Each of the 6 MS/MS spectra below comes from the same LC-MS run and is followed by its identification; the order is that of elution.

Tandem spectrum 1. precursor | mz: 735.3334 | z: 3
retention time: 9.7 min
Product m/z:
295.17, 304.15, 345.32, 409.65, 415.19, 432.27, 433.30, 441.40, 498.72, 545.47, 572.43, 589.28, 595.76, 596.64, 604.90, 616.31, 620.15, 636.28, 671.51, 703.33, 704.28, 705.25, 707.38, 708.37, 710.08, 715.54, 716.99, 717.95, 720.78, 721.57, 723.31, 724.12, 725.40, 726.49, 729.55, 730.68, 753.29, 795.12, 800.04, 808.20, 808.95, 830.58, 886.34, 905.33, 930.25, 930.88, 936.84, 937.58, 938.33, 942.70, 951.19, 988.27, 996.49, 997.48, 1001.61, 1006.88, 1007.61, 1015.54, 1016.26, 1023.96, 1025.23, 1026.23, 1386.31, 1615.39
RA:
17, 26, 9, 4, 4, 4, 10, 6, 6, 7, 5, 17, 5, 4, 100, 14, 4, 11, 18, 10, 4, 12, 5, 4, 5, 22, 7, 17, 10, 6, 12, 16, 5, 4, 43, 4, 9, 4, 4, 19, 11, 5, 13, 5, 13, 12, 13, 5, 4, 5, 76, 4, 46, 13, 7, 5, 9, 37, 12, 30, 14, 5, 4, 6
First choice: [+229.1629]-DSLAHQDTC[+57.0215]ENDREER, probability 99%
Explained peaks: [(304.15, "y2"), (433.30, "y3"), (589.28, "y4"), (295.17, "y4(2+)"), (409.65, "y6(2+)"), (604.90, "y9(2+)"), (795.12, "y12(2+)"), (830.58, "y13(2+)"), (930.88, "y15(2+)"), (345.32, "b1"), (432.27, "b2"), (616.31, "b4"), (753.29, "b5"), (441.40, "b6(2+)"), (996.49, "b7"), (498.72, "b7(2+)"), (808.20, "b12(2+)"), (886.34, "b13(2+)"), (951.19, "b14(2+)"), (1015.54, "b15(2+)"), (595.76, "y9-H2O(2+)"), (725.40, "a5"), (729.55, "p-H2O(3+)"), (997.48, "b7+i")]

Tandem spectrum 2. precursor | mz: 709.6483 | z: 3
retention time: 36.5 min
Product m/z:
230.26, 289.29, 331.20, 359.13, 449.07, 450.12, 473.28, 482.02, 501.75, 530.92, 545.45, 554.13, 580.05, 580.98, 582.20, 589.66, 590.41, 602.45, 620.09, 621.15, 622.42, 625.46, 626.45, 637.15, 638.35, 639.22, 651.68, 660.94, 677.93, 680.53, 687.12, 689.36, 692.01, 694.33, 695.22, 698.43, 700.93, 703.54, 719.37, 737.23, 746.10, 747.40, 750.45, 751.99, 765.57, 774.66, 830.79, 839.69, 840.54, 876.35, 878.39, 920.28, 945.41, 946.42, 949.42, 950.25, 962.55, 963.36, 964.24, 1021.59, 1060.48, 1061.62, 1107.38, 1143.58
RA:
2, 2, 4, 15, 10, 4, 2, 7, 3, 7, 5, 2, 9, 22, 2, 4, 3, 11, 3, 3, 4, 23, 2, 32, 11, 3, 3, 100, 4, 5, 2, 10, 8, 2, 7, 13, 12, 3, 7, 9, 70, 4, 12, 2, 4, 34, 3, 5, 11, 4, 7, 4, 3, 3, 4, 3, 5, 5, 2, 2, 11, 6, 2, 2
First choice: [+229.1629]-SGEEEDSGSAAQLGMC[+57.0215]NR, probability 90%
Explained peaks: [(449.07, "y3"), (580.05, "y4"), (637.15, "y5"), (750.45, "y6"), (878.39, "y7"), (949.42, "y8"), (876.35, "b6"), (589.66, "b10(2+)"), (625.46, "b11(2+)"), (689.36, "b12(2+)"), (746.10, "b13(2+)"), (774.66, "b14(2+)"), (620.09, "y5-NH3"), (580.98, "b10-H2O(2+)"), (737.23, "b13-H2O(2+) or b13-NH3(2+)"), (638.35, "y5+i")]

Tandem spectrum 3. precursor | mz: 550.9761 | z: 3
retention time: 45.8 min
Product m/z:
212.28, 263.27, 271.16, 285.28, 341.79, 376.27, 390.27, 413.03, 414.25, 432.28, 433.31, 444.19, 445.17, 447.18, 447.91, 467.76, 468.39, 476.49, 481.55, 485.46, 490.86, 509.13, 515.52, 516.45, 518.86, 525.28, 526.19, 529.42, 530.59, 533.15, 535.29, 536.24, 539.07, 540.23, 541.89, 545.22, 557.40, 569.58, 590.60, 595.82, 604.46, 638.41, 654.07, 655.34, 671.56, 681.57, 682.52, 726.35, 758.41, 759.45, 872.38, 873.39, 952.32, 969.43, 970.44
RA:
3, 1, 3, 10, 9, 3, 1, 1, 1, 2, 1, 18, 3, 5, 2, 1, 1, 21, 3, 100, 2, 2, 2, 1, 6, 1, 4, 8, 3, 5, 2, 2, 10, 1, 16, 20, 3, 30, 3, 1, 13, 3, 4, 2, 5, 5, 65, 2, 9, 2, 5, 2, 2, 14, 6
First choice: [+229.1629]-TTHLPNSNLPATR, probability 99%
Explained peaks: [(444.19, "y4"), (557.40, "y5"), (671.56, "y6"), (758.41, "y7"), (872.38, "y8"), (969.43, "y9"), (485.46, "y9(2+)"), (541.89, "y10(2+)"), (569.58, "b3"), (285.28, "b3(2+)"), (682.52, "b4"), (341.79, "b4(2+)"), (447.18, "b6(2+)"), (490.86, "b7(2+)"), (604.46, "b9(2+)"), (476.49, "y9-H2O(2+)"), (539.07, "b8-H2O(2+)"), (545.22, "p-H2O(3+)"), (445.17, "y4+i"), (759.45, "y7+i"), (873.39, "y8+i"), (970.44, "y9+i")]

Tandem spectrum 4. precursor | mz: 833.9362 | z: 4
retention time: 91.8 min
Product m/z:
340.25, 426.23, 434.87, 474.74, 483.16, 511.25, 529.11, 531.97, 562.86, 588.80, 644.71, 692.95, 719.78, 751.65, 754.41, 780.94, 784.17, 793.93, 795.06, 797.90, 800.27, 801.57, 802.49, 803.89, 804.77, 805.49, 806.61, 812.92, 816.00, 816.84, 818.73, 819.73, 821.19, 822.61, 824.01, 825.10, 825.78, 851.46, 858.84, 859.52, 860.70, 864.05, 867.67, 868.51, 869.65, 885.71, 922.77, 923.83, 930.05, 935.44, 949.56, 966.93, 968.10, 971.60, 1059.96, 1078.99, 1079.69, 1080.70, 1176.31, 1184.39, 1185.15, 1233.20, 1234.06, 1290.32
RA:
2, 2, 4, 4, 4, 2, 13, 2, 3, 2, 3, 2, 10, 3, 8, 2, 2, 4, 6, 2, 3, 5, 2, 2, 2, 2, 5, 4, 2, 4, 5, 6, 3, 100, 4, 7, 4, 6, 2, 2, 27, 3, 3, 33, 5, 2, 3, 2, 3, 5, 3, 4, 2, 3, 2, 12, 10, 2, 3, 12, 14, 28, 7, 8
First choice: [+229.1629]-TPTPQNPPNPQSQQSTLYRPPSSLAPGSR, probability 90%
Explained peaks: [(795.06, "y15(2+)"), (1078.99, "y20(2+)"), (719.78, "y20(3+)"), (1184.39, "y22(2+)"), (1233.20, "y23(2+)"), (822.61, "y23(3+)"), (1290.32, "y24(2+)"), (860.70, "y24(3+)"), (529.11, "b3"), (754.41, "b5"), (868.51, "b6"), (851.46, "b6-NH3"), (869.65, "b6+i")]

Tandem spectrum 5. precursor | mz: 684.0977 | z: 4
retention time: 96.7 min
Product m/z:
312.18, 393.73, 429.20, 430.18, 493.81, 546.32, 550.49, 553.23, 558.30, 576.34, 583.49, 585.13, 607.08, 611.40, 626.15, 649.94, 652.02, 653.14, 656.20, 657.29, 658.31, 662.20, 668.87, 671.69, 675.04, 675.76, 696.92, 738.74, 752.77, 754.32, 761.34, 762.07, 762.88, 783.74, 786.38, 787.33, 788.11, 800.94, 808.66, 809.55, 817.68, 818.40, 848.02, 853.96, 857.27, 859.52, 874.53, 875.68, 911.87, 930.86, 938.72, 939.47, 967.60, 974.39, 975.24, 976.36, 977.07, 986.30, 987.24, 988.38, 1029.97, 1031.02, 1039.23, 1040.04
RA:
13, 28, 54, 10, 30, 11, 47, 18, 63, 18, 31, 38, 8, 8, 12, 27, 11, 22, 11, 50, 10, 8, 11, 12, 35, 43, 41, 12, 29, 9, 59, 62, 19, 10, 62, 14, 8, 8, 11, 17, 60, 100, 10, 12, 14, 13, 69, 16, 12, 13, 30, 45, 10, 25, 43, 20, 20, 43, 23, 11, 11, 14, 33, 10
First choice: [+229.1629]-AQEVEAELLESHQEETQQLHR, probability 99%
Explained peaks: [(312.18, "y2"), (553.23, "y4"), (696.92, "y11(2+)"), (761.34, "y12(2+)"), (817.68, "y13(2+)"), (874.53, "y14(2+)"), (583.49, "y14(3+)"), (938.72, "y15(2+)"), (974.39, "y16(2+)"), (1039.23, "y17(2+)"), (429.20, "b2"), (558.30, "b3"), (657.29, "b4"), (786.38, "b5"), (986.30, "b7"), (911.87, "b14(2+)"), (967.60, "b15-H2O(2+)"), (430.18, "b2+i"), (658.31, "b4+i"), (787.33, "b5+i"), (987.24, "b7+i")]

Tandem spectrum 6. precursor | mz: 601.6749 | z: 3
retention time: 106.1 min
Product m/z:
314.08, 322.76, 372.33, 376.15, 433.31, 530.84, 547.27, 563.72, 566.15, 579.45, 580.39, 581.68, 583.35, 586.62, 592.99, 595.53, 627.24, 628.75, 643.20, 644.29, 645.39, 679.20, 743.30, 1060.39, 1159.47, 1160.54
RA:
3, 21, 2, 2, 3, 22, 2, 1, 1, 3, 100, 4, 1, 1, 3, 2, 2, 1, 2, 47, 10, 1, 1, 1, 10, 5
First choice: [+229.1629]-QTEMVELVPNGK[+229.1629], probability 90%
Explained peaks: [(433.31, "y2"), (644.29, "y4"), (322.76, "y4(2+)"), (530.84, "b7(2+)"), (1159.47, "b8"), (580.39, "b8(2+)"), (645.39, "y4+i"), (1160.54, "b8+i")]

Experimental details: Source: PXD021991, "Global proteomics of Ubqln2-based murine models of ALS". Organisms in this study: Homo sapiens and Mus musculus. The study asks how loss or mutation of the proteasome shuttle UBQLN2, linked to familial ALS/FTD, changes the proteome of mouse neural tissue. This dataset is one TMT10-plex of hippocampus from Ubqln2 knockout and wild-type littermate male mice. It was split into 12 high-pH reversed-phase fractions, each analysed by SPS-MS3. Experimental condition: material: hippocampus; tmt channels: Ubqln2 knockout and wild type littermates mixed; method: TMT10-plex SPS-MS3, Orbitrap Fusion; fraction: 4. Proteins were digested with trypsin. Fragmentation method: CID. MS2 resolution: low (0.5 m/z tolerance).